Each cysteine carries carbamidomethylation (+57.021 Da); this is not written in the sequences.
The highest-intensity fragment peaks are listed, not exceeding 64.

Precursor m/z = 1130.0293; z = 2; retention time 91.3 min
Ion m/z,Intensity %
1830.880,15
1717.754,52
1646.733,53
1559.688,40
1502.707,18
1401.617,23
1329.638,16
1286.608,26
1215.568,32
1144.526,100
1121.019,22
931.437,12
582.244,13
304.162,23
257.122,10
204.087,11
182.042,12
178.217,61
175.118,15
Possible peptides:
  TAGAQLASGTDAAPEAWLEDER - 90%
Mass error: -0.5 ppm | Bond coverage: 10 of 21 | Neutral mass: 2258.044 Da
Annotated peaks: 175.118 (y1); 304.162 (y2); 1121.019 (precursor-H2O 2+); 1144.526 (y9); 1215.568 (y10); 1286.608 (y11); 1401.617 (y12); 1559.688 (y14); 1646.733 (y15); 1717.754 (y16); 1830.880 (y17)

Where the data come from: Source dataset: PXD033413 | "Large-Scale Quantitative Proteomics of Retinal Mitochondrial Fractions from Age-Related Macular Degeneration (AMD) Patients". Species: Homo sapiens. Sample details: material: retinal pigment epithelium, organelle-enriched fraction; clinical group: early AMD (Minnesota Grading System stage 2). Enzyme: trypsin. The instrument used was Orbitrap Fusion Lumos.